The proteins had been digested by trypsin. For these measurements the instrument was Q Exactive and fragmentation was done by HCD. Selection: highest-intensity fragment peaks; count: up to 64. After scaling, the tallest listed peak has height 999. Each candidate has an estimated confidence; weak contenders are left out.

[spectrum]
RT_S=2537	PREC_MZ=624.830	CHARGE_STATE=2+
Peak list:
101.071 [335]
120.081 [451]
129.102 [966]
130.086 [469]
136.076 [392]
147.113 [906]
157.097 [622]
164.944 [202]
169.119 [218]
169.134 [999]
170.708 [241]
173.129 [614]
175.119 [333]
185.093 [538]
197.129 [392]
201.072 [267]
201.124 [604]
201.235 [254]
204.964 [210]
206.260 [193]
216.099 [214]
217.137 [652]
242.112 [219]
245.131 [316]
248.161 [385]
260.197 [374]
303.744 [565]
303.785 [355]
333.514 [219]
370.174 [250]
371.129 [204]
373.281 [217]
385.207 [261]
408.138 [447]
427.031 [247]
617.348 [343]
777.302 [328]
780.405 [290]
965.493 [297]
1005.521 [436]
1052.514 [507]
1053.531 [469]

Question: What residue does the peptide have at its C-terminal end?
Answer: Lysine, symbol K.

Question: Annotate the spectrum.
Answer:
ion	m/z
y1 +K	147.11
y2 +L	260.20
y3 +I	373.28
y5 +ED	617.35
y6 +Y	780.41
y8 +GQ	965.49
y9 +S	1052.51
b2 +VP	197.13
y1-H2O	129.10
y1-NH3	130.09
a2	169.13
internal-PSG	242.11
internal-PSGQ	370.17
internal-YED	408.14
Imm-Q	101.07
Imm-Y	136.08

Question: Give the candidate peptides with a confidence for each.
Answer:
- VPSGQYEDILK, 99%

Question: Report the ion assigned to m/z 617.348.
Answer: You are looking at y5 at m/z 617.348, which corresponds to the last 5 residues (EDILK), charge 1+.

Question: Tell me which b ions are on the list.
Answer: b2.

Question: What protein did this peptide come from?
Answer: GH21596p (Dmel\CG5023, Q9I7J0), residues 24 to 34.

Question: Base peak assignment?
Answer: The ion observed at m/z 169.134 is a2. It represents the first 2 residues (VP), charge 1+, minus CO.